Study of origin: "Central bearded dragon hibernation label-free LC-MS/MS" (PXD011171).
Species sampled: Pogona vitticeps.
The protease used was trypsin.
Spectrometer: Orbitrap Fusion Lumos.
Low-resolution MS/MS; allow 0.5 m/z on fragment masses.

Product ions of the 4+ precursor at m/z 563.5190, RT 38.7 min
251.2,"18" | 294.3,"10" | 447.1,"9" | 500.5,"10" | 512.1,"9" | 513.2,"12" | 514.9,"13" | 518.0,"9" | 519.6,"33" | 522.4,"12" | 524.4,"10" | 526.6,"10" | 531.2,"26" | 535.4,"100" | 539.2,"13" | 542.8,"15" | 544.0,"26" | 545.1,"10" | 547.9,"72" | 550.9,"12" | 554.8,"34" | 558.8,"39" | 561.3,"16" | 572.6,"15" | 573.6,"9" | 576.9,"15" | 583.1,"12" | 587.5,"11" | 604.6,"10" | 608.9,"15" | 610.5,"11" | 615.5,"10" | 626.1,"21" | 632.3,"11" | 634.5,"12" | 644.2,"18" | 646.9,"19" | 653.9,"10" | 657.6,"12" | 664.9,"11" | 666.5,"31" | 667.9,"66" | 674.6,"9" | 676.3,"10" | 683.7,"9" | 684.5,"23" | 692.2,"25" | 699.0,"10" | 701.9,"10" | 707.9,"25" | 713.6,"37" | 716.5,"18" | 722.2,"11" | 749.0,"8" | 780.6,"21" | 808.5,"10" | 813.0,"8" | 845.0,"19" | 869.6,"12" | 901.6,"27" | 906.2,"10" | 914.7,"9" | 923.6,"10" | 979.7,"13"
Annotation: {"667.9": "y(16)^3", "713.6": "y(17)^3", "666.5": "y(10)^2", "901.6": "y(14)^2", "780.6": "y(12)^2", "845.0": "y(13)^2", "251.2": "b(2)", "608.9": "y(9)^2", "979.7": "b(16)^2", "583.1": "b(10)^2", "294.3": "y(2) or a(3)", "524.4": "y(4)"}
Possible identities: {"LHAKIEEVDEERYDTEM(ox)K": "99%"}
Mods: oxidation on M17
Molecular formula: C95H151N25O36S
Monoisotopic mass: 2250.0474 Da
Precursor mass error: -0.2 ppm
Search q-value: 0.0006
Species: Pogona vitticeps
Observed mass: 2250.047 Da
Order not shown by the fragments: A3-K4, E7-V8, E11-D14, T15-E16, M17-K18